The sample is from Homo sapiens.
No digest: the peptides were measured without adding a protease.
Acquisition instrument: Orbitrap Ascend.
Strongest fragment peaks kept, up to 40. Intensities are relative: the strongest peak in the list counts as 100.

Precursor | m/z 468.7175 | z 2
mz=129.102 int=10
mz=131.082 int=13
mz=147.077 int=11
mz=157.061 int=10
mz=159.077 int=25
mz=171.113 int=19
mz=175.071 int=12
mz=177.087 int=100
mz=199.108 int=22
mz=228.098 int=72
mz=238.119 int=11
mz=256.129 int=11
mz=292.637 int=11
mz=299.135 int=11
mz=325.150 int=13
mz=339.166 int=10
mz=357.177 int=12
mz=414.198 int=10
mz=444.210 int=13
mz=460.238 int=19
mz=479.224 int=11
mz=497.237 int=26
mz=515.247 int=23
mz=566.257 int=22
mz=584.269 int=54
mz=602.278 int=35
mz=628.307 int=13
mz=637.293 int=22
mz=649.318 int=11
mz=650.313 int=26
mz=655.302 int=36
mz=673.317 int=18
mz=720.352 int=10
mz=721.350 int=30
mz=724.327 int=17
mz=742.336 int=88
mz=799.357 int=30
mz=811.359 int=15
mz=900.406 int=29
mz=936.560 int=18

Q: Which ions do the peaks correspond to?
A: SS-CO internal = 147.077, SS-H2O internal = 157.061, y2-H2O = 159.077, a2 = 171.113, SS internal = 175.071, y2 = 177.087, b2 = 199.108, PSA-H2O internal = 238.119, PSA internal = 256.129, b4-H2O = 339.166, b4 = 357.177, PSASA internal = 414.198, b5 = 444.210, b6-H2O = 497.237, b6 = 515.247, b7-H2O = 584.269, b7 = 602.278, b8-H2O = 655.302, b8 = 673.317, b9-H2O = 742.336

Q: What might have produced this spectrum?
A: TPSASASASSA - 0.98

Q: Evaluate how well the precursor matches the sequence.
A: Theory gives m/z 468.7171; the error is then +0.9 ppm.